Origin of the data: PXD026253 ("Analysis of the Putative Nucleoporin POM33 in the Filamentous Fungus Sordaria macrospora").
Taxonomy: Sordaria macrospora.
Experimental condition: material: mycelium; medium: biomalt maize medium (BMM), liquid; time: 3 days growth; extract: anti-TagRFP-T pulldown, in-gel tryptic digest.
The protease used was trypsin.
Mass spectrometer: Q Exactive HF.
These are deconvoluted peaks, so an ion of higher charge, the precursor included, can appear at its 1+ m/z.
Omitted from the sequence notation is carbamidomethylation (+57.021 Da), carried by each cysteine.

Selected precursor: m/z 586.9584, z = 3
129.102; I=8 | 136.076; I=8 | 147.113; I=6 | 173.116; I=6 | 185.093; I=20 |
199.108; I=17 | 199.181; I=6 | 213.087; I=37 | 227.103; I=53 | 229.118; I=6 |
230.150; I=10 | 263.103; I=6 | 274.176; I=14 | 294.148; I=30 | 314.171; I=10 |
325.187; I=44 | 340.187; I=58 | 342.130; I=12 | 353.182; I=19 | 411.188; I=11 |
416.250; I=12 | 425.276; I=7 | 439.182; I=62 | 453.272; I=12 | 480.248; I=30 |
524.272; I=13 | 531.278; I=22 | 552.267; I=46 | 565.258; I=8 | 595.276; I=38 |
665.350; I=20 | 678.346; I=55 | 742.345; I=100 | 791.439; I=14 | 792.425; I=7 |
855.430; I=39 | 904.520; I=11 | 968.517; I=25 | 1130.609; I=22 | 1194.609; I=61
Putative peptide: (pyro)-QGALPDPELIFDSVM(ox)K [0.99]
Mass error: -0.7 ppm | Protein match: Linoleate diol synthase (SMACR_09193, A0A8S9A3N1) | Position in protein: 210-225 | Species: Sordaria macrospora | Order not shown by the fragments: Q1-L4, P5-D6, P7-E8, S13-V14
Peak identities:
129.10: y(1)-H2O+
147.11: y(1)+
230.15: y(2)-CH4SO+
294.15: y(2)+
325.19: a(4)+
340.19: PEL internal
342.13: DPE internal
353.18: b(4)+
416.25: y(4)-CH4SO+
439.18: PDPE internal
453.27: PELI internal
480.25: y(4)+
531.28: y(5)-CH4SO+
552.27: PDPEL internal
565.26: b(6)+
595.28: y(5)+
665.35: PDPELI internal
678.35: y(6)-CH4SO+
742.35: y(6)+
855.43: y(7)+
904.52: y(8)-CH4SO+
968.52: y(8)+
1130.61: y(10)-CH4SO+
1194.61: y(10)+